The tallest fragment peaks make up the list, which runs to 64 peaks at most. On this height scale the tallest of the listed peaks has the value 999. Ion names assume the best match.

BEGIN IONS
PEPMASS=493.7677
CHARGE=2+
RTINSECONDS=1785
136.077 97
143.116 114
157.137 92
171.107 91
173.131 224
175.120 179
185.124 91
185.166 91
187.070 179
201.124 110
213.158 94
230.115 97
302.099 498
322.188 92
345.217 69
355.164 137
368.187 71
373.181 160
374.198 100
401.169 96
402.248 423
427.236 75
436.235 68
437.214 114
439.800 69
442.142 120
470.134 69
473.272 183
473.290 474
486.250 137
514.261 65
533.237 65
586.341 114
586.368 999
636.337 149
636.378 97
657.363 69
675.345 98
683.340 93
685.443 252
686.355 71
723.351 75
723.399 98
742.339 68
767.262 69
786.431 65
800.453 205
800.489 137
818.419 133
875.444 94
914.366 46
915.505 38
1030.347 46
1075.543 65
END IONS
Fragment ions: 586.37 -> y_6 | 302.10 -> b_3 | 473.29 -> y_5 | 402.25 -> y_4 | 685.44 -> y_7 | 800.45 -> y_8 | 175.12 -> y_1 | 187.07 -> b_2 | 401.17 -> b_4 | 514.26 -> b_5 | 915.51 -> y_9
Shortlist:
1) ADDVLAGAVR (very strong)
Modifications: none; Molecular formula: C41H71N13O15; Precursor error: +1.6 ppm; Share of listed intensity explained: 45%; Cleavages seen: 7 of 9; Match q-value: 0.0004; Observed mass: 985.521 Da; Order not shown by the fragments: G7-V9

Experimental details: Digestion protease: trypsin. Measurements were performed with Orbitrap Fusion as the instrument.